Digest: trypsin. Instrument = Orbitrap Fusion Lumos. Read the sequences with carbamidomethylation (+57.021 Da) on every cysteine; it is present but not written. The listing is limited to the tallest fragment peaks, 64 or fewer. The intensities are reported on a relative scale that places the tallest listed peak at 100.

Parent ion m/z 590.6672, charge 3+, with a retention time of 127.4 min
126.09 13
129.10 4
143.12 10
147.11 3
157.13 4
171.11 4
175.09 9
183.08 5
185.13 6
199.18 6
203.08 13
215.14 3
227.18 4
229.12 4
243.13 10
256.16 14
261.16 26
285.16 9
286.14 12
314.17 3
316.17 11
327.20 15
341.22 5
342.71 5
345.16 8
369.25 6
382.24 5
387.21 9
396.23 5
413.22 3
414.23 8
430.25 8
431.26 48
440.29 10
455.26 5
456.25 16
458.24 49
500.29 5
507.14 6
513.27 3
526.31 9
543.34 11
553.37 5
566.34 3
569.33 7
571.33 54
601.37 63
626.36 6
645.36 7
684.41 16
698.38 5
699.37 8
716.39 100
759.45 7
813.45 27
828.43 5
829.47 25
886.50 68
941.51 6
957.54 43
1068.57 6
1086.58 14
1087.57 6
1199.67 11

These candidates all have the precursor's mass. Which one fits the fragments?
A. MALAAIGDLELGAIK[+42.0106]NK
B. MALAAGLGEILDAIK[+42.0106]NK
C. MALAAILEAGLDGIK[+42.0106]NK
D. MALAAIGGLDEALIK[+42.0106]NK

The answer is MALAAILEAGLDGIK[+42.0106]NK, option C. b and y ions matched to peaks: 9 for A, 7 for B, 18 for C and 9 for D.

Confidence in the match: probable
Assignments: 126.09 = immonium K(ac)-NH3, 129.10 = y1-H2O+, 143.12 = immonium K(ac), 147.11 = y1+, 157.13 = int(AL-CO), 171.11 = int(GL), 175.09 = a2+, 185.13 = int(AL), 199.18 = int(IL-CO), 203.08 = b2+, 215.14 = int(LE-CO), 227.18 = int(IL), 229.12 = int(LD), 243.13 = int(LE), 256.16 = int(ALA), 261.16 = y2+, 285.16 = int(K[+42.0106]N), 286.14 = int(GLD), 314.17 = int(LEA), 316.17 = b3+, 327.20 = int(ALAA), 341.22 = int(GIK[+42.0106]), 369.25 = int(LAAI), 387.21 = b4+, 414.23 = y3-NH3+, 430.25 = a5+, 431.26 = y3+, 455.26 = int(GIK[+42.0106]N), 456.25 = int(DGIK[+42.0106]), 458.24 = b5+, 571.33 = b6+, 601.37 = y5+, 684.41 = b7+, 698.38 = y6-H2O+, 699.37 = y6-NH3+, 716.39 = y6+, 813.45 = b8+, 829.47 = y7+, 886.50 = y8+, 941.51 = b10+, 957.54 = y9+, 1068.57 = y10-H2O+, 1086.58 = y10+, 1199.67 = y11+